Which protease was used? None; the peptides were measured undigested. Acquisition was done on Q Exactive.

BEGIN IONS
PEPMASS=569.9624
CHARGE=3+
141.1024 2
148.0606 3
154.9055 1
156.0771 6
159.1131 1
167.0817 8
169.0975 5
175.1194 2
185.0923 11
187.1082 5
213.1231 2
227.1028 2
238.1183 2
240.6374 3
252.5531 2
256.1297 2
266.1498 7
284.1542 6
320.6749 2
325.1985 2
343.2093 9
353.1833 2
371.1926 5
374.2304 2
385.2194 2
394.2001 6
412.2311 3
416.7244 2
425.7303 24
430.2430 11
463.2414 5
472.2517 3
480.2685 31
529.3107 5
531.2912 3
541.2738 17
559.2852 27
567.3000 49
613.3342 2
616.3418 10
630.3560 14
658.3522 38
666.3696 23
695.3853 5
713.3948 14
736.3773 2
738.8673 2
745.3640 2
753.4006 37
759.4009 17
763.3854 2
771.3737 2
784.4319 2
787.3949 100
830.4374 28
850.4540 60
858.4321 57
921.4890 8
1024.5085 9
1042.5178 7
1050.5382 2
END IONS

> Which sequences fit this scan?
REVSSVEAPSVSPARH (prob. 99%)

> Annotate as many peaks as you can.
* 141.1024 = internal AP-CO
* 156.0771 = y1
* 159.1131 = internal VS-CO
* 167.0817 = internal PS-H2O
* 169.0975 = internal AP
* 185.0923 = internal PS
* 187.1082 = internal VS
* 238.1183 = internal APS-H2O
* 240.6374 = y4^2+
* 256.1297 = internal APS
* 284.1542 = y5^2+
* 320.6749 = b6-H2O^2+
* 325.1985 = internal PAR
* 371.1926 = internal PSVS
* 385.2194 = b3
* 394.2001 = b7^2+
* 412.2311 = internal SPAR
* 416.7244 = y8-H2O^2+
* 425.7303 = y8^2+
* 463.2414 = y4-NH3
* 472.2517 = b4
* 480.2685 = y4
* 531.2912 = a5
* 541.2738 = b5-H2O
* 559.2852 = b5
* 567.3000 = y5
* 630.3560 = a6
* 658.3522 = b6
* 666.3696 = y6
* 736.3773 = y7-NH3
* 753.4006 = y7
* 759.4009 = a7
* 787.3949 = b7
* 830.4374 = a8
* 850.4540 = y8
* 858.4321 = b8
* 921.4890 = y9
* 1024.5085 = b10-H2O
* 1042.5178 = b10
* 1050.5382 = y10

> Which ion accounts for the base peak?
Identity of m/z 787.3949: b7 - the first 7 residues (REVSSVE), charge 1+.